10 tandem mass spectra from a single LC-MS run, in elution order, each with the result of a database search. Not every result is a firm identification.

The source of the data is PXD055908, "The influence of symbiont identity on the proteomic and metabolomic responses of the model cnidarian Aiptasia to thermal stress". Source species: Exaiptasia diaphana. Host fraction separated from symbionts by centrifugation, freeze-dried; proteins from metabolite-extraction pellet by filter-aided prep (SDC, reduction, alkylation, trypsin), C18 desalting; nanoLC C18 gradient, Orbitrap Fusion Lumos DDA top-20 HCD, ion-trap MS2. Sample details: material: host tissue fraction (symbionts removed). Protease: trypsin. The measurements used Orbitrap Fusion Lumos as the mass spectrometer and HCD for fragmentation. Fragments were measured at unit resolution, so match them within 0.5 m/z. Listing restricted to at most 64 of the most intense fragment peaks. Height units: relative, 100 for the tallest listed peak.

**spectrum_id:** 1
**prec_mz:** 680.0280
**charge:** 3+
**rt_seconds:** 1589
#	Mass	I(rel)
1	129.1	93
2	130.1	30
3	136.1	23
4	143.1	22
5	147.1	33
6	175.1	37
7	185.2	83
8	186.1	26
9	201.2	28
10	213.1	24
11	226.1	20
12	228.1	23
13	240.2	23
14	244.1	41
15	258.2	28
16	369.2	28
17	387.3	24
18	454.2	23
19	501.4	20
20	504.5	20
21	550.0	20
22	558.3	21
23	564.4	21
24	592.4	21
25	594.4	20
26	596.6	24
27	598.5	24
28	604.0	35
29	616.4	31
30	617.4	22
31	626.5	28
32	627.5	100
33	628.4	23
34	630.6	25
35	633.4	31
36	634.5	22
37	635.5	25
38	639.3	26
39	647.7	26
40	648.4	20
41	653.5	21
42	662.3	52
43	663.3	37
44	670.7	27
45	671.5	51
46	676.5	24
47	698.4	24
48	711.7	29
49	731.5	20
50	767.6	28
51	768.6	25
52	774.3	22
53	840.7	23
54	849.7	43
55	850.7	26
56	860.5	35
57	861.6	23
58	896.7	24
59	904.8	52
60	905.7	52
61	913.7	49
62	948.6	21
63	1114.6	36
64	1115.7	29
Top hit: VIQYLAHVSGGLSH[Carbamidomethyl]KDEK - 60% / VIQYLAHVSGGLSHKD[Carbamidomethyl]EK - 5% / VIQYLAH[Carbamidomethyl]VSGGLSHKDEK - 5%
Peak identities, assuming the first:
mz,ion
129.1,y1-H2O
185.2,a2
913.7,y16^2+ or y7
849.7,y15^2+
1114.6,y10
147.1,y1
711.7,y13^2+
1115.7,y10 M+1
258.2,y2-H2O
213.1,b2
136.1,Y immonium
558.3,y10^2+
504.5,b4

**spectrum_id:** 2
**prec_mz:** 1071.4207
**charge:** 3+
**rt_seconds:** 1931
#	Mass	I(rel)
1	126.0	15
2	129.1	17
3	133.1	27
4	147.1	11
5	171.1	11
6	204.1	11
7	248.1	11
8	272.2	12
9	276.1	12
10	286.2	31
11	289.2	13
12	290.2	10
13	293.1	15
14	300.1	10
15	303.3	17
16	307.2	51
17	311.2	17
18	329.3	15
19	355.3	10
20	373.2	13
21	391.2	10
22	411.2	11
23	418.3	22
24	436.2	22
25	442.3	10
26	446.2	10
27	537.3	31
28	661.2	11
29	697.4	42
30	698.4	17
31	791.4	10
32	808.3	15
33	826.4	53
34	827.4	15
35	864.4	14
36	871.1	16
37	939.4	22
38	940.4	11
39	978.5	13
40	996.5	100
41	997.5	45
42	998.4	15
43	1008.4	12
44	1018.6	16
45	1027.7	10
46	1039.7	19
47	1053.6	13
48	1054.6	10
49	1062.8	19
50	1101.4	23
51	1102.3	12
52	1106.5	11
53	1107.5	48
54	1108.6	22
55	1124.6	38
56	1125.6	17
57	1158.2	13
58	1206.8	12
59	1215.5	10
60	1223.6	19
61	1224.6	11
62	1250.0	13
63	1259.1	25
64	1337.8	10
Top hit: LGDC[Carbamidomethyl]SYSNNGQC[Carbamidomethyl]DC[Carbamidomethyl]KDNVQGLEC[Carbamidomethyl]TEC[Carbamidomethyl]K via the M+1 peak - 60% / LGDC[Carbamidomethyl]SYSNN[Deamidated]GQC[Carbamidomethyl]DC[Carbamidomethyl]KDNVQGLEC[Carbamidomethyl]TEC[Carbamidomethyl]K - 25%
Peak identities, assuming the first:
mz,ion
996.5,y8
826.4,y6
307.2,y2
1107.5,y9-NH3
997.5,y8 M+1
697.4,y5
1124.6,y9
537.3,y4
286.2,b3
418.3,y3-H2O or a4
939.4,y7
436.2,y3
1223.6,y10
698.4,y5 M+1
1125.6,y9 M+1
871.1,y14^2+
827.4,y6 M+1
808.3,y6-H2O
978.5,y8-H2O
1158.2,y19^2+
289.2,y2-H2O
1008.4,y16^2+
147.1,y1
1224.6,y10 M+1
171.1,b2
1106.5,y9-H2O
940.4,y7 M+1
446.2,b4
1337.8,y11

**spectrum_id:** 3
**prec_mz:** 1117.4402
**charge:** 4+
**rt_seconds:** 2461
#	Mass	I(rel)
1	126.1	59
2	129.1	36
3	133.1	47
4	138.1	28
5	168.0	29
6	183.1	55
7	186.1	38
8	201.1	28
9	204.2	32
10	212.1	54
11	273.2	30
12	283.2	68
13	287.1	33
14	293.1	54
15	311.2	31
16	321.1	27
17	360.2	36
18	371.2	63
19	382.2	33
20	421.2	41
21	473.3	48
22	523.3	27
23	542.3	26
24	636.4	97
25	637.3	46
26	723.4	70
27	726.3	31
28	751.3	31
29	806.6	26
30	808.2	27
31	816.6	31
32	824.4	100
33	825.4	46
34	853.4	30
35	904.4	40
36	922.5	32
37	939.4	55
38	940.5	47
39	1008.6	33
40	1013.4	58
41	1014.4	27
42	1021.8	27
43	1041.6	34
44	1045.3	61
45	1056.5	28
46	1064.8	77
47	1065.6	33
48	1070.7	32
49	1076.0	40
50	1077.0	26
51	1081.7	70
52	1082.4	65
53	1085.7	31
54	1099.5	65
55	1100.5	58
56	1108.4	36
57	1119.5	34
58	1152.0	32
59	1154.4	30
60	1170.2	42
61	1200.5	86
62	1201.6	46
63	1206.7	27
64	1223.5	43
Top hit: LSSGQYGC[Carbamidomethyl]C[Carbamidomethyl]PLPNAVC[Carbamidomethyl]C[Carbamidomethyl]SDHIHC[Carbamidomethyl]C[Carbamidomethyl]PNGYTC[Carbamidomethyl]DTSGGTC[Carbamidomethyl]NK via the M+2 peak - 80% / LSSGQYGC[Carbamidomethyl]C[Carbamidomethyl]PLPNAVC[Carbamidomethyl]C[Carbamidomethyl]SDHIHC[Carbamidomethyl]C[Carbamidomethyl]PN[Deamidated]GYTC[Carbamidomethyl]DTSGGTC[Carbamidomethyl]NK via the M+1 peak - 10%
Peak identities, assuming the first:
mz,ion
824.4,y8
636.4,b6 or y6
1200.5,y11
723.4,y7
1081.7,y28^3+
1099.5,y10
1013.4,b9
939.4,y9
183.1,b2-H2O
473.3,b5
1201.6,y11 M+1
825.4,y8 M+1
1170.2,y20^2+
421.2,y3
853.4,b8
201.1,b2
1014.4,b9 M+1

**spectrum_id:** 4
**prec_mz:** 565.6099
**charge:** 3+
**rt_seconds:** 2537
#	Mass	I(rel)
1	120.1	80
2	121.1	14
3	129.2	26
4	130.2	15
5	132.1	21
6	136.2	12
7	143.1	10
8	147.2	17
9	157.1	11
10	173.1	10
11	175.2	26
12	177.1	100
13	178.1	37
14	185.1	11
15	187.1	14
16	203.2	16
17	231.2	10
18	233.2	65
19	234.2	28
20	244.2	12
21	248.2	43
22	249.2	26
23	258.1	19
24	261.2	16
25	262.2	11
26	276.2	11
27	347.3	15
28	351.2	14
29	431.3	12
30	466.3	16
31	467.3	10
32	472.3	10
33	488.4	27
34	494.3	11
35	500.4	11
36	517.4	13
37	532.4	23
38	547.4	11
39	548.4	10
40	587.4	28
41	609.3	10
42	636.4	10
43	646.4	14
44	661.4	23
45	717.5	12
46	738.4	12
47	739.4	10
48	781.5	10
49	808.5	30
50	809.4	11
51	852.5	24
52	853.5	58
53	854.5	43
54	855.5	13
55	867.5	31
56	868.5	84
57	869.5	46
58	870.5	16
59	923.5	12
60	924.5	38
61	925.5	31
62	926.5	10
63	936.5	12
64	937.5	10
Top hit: ADALTAGASQFETNAAR via the M+1 peak - 99%
Monoisotopic mass: 1692.8067 Da
Explained intensity: 28%
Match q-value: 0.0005
Order taken from the database: A1-D2, L4-T5, A6-S9, N14-A16
Peak identities:
mz,ion
868.5,b10-H2O
120.1,F immonium
869.5,b10-H2O M+1
808.5,y7
175.2,y1
532.4,y5
661.4,y6
258.1,b3
187.1,b2
517.4,b11^2+
936.5,y8
431.3,y4
809.4,y7 M+1
472.3,b5

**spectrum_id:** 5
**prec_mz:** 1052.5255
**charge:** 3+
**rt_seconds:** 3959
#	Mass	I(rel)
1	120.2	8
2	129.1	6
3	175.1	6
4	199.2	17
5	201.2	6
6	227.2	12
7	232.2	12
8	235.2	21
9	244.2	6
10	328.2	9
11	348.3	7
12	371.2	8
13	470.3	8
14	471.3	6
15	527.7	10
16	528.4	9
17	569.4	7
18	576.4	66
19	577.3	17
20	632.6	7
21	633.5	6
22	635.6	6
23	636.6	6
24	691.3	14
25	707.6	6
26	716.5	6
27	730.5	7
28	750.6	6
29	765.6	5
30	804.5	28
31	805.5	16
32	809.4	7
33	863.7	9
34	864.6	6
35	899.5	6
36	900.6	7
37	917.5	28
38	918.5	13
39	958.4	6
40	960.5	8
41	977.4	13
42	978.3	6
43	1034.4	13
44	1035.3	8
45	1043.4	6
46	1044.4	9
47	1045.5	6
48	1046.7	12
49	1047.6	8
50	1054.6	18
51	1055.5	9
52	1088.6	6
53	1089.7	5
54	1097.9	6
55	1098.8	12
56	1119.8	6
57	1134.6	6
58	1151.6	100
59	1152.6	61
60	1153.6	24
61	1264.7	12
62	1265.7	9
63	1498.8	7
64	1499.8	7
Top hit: ILTENC[Carbamidomethyl]NDKPLC[Carbamidomethyl]VVSFLPHILDSGAEGR via the M+1 peak - 98%
Monoisotopic mass: 3153.5587 Da
Explained intensity: 65%
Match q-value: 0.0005
Order taken from the database: E4-D8, P10-V14, S15-F16, S23-E26
Peak identities:
mz,ion
1151.6,y11
576.4,y6
1152.6,y11 M+1
804.5,y8
917.5,y9
1054.6,y10
199.2,a2
577.3,y6 M+1
805.5,y8 M+1
691.3,y7
1034.4,y19^2+
918.5,y9 M+1
232.2,y2
227.2,b2
1264.7,y12
1265.7,y12 M+1
863.7,b15-H2O^2+
1055.5,y10 M+1
328.2,b3
120.2,F immonium
960.5,b8
1498.8,y14
1499.8,y14 M+1
175.1,y1
1088.6,b9
1134.6,y11-NH3
899.5,y9-H2O
1119.8,b19^2+
1089.7,b9 M+1

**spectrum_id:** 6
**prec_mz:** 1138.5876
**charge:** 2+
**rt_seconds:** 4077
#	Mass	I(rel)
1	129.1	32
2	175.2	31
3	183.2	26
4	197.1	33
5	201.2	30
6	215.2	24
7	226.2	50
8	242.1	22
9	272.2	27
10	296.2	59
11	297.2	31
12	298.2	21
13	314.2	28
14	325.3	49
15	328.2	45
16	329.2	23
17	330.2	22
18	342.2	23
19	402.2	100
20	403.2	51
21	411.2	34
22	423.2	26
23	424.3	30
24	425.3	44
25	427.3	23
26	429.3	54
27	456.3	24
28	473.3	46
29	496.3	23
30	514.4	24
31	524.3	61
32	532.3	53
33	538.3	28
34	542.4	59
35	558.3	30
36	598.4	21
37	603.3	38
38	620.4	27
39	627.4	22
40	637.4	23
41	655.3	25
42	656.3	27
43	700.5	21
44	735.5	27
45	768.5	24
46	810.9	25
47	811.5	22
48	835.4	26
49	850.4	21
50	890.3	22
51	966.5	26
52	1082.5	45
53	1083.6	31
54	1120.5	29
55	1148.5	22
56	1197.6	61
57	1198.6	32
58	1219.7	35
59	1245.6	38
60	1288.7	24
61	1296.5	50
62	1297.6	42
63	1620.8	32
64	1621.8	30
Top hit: ITVLDLPQVVDC[Carbamidomethyl]SSQFAPSAK via the M+1 peak - 99%
Monoisotopic mass: 2274.1566 Da
Explained intensity: 48%
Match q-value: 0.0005
Order taken from the database: I1-T2, P7-V9, C12-S13, S14-Q15, P18-K21
Peak identities:
mz,ion
402.2,y4
1197.6,y11
524.3,b5-H2O
542.4,b5
296.2,b3-H2O
1296.5,y12
473.3,y5
1082.5,y10
1297.6,y12 M+1
197.1,b2-H2O
1198.6,y11 M+1
129.1,y1-H2O
1620.8,y15
1083.6,y10 M+1
1621.8,y15 M+1
201.2,y2-NH3
314.2,b3
620.4,y6
735.5,b7-NH3
835.4,y8
655.3,b6
810.9,y15^2+
456.3,y5-NH3
215.2,b2
514.4,a5
637.4,b6-H2O
427.3,b4
627.4,a6

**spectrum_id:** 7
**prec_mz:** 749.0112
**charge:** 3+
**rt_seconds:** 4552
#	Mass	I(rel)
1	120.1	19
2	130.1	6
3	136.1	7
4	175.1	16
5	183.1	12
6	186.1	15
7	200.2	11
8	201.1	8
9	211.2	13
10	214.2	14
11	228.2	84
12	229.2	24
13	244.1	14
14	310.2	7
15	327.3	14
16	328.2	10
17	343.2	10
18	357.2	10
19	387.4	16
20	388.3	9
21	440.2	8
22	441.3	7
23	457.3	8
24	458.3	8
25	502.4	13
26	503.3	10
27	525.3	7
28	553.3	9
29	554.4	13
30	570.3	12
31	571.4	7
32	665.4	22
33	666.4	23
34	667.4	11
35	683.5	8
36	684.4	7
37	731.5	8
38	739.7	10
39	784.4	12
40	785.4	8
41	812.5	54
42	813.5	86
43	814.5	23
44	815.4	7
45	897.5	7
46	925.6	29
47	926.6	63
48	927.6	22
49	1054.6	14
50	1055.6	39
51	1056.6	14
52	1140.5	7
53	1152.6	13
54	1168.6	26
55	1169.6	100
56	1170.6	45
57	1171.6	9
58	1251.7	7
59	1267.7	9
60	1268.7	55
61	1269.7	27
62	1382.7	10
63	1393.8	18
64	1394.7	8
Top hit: QAFDDALTELDQLTEDEYK via the M+1 peak - 90%
Monoisotopic mass: 2243.0118 Da
Explained intensity: 12%
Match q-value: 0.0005
Order taken from the database: Q1-A2, F3-T8, E9-L10, D11-Q12, T14-E15, D16-E17, Y18-K19
Peak identities:
mz,ion
665.4,b12-H2O^2+ or y5-H2O
120.1,F immonium
554.4,y4
183.1,b2-NH3
784.4,y6
200.2,b2
1382.7,y11
785.4,y6 M+1
310.2,y2
1140.5,y9
136.1,Y immonium
897.5,y7
130.1,y1-NH3

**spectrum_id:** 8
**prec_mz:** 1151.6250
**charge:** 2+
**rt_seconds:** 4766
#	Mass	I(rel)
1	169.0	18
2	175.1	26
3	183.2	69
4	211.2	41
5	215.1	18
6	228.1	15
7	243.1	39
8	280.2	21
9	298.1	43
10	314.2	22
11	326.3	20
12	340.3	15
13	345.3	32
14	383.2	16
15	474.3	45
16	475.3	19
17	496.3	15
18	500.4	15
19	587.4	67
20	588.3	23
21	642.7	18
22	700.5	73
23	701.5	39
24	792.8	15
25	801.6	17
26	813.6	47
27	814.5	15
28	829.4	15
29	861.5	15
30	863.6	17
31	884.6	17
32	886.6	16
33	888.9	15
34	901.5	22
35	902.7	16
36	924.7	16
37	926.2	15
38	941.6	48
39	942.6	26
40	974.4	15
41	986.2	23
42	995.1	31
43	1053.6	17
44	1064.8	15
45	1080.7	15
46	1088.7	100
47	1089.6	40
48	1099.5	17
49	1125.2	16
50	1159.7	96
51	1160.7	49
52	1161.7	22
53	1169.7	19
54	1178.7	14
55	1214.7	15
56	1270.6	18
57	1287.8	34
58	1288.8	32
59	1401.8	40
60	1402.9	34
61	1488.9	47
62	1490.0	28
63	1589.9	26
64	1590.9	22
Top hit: LEAPISTTSNQAFQIIIEAVR via the M+1 peak - 99%
Monoisotopic mass: 2300.2376 Da
Explained intensity: 61%
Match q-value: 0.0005
Order taken from the database: L1-E2, P4-T7, A19-V20
Peak identities:
mz,ion
1088.7,y9
1159.7,y10
700.5,y6
587.4,y5
1160.7,y10 M+1
941.6,y8
813.6,y7
1488.9,y13
474.3,y4
1401.8,y12
1089.6,y9 M+1
243.1,b2
701.5,y6 M+1
1402.9,y12 M+1
1287.8,y11
345.3,y3
1288.8,y11 M+1
1490.0,y13 M+1
1589.9,y14
942.6,y8 M+1
175.1,y1
588.3,y5 M+1
1590.9,y14 M+1
314.2,b3
475.3,y4 M+1
215.1,a2
924.7,y8-NH3
496.3,a5
814.5,y7 M+1

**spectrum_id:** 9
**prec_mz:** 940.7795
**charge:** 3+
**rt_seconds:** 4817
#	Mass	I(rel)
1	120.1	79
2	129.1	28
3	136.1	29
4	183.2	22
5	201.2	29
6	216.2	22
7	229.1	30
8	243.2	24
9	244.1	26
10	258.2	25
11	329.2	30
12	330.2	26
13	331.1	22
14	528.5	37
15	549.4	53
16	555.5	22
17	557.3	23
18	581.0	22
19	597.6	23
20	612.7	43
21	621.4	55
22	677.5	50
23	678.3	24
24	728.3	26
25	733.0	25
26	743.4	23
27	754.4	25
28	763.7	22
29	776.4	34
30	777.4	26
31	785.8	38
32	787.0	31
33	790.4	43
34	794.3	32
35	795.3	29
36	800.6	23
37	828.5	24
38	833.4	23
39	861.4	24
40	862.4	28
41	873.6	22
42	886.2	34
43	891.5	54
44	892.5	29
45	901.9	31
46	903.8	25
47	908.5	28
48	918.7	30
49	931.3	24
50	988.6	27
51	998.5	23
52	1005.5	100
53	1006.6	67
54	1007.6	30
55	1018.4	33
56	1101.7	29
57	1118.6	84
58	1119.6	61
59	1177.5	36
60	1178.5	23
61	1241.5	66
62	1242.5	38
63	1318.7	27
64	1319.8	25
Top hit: ERETYDNM[Oxidation]ADLFSIINTLQC[Carbamidomethyl]LEK via the M+1 peak - 98%
Monoisotopic mass: 2818.3153 Da
Explained intensity: 53%
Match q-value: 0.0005
Order taken from the database: E1-D6, N7-M8, A9-D10, L11-F12, S13-I14, C20-K23
Peak identities:
mz,ion
1005.5,y8
1118.6,y9
120.1,F immonium
1006.6,y8 M+1
1241.5,b10
1119.6,y9 M+1
621.4,b10^2+
891.5,y7
549.4,y4
677.5,y5
790.4,y6
785.8,b13-H2O^2+
1242.5,b10 M+1
528.5,b8^2+
776.4,b6-H2O
794.3,b6
136.1,Y immonium
892.5,y7 M+1
1101.7,y9-NH3
129.1,y1-H2O
1318.7,y11
988.6,y8-NH3
258.2,a2 or y2-H2O
1319.8,y11 M+1
678.3,y5 M+1
873.6,y7-H2O

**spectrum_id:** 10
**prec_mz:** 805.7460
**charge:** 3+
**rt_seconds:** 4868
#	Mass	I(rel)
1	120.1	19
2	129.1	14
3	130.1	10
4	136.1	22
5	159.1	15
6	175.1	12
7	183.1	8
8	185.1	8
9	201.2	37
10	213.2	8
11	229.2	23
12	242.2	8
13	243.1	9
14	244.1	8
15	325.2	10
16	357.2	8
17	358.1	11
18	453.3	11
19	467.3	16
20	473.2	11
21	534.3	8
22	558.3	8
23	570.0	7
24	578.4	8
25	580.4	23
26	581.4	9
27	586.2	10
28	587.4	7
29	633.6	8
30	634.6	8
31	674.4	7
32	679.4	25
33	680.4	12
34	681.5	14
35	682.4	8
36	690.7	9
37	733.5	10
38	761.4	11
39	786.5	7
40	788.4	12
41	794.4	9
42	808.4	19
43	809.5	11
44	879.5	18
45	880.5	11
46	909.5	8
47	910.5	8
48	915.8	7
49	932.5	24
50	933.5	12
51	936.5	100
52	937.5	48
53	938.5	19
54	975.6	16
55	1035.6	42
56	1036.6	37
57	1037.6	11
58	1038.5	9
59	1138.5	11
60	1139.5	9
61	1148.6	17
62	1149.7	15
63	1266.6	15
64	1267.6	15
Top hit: DLEDLFKNYQIVGAEVIYER via the M+1 peak - 99%
Monoisotopic mass: 2413.2165 Da
Explained intensity: 65%
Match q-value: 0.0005
Order taken from the database: D1-L2, K7-N8, Y18-E19
Peak identities:
mz,ion
936.5,y8
937.5,y8 M+1
1035.6,y9
201.2,a2
679.4,y5
229.2,b2
580.4,y4
136.1,Y immonium
808.4,y6
120.1,F immonium
879.5,y7
1148.6,y10
975.6,b8
467.3,y3
1149.7,y10 M+1
1266.6,b10
1267.6,b10 M+1
681.5,b11-H2O^2+
175.1,y1
680.4,y5 M+1
880.5,y7 M+1
809.5,y6 M+1
473.2,b4
1138.5,b9
358.1,b3
733.5,b6
586.2,b5
690.7,b11^2+
581.4,y4 M+1
1139.5,b9 M+1
558.3,a5
570.0,b9^2+